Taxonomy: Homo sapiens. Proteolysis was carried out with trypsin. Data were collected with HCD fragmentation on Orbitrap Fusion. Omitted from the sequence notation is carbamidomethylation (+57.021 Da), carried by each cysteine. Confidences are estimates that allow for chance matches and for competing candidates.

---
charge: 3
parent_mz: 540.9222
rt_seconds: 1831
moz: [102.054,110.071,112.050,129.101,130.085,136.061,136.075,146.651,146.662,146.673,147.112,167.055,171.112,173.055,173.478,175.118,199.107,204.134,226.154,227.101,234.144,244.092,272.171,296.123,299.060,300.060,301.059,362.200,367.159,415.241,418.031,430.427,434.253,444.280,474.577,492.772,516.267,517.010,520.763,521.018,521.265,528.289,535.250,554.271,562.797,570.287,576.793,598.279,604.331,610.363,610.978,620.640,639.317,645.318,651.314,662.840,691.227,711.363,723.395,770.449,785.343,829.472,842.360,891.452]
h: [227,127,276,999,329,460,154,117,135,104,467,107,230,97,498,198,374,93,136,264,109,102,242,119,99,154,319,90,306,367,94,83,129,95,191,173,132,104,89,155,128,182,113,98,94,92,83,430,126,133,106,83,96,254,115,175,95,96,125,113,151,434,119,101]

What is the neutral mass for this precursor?
Neutral mass = 3 × (m/z − 1.00728) = 1619.745 Da.

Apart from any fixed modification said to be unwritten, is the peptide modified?
Yes. The peptide carries the following: phosphorylation on S5.

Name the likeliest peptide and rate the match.
TPEAS[+79.9663]PEPKDQTLK
Reliability: firm

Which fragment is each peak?
129.101 is y1-18, 147.112 is y1, 829.472 is y7, 199.107 is b2, 415.241 is y7^2, 130.085 is y1-17, 171.112 is a2, 102.054 is immonium E, 528.289 is y9^2, 662.840 is y12-98^2, 604.331 is y5, 535.250 is parent-17^3, 711.363 is y13-98^2, 691.227 is int(PEAS[+79.9663]PE), 562.797 is y10-98^2, 570.287 is int(PKDQT)

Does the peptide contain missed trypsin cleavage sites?
The chain stayed uncut after K9, which makes 1.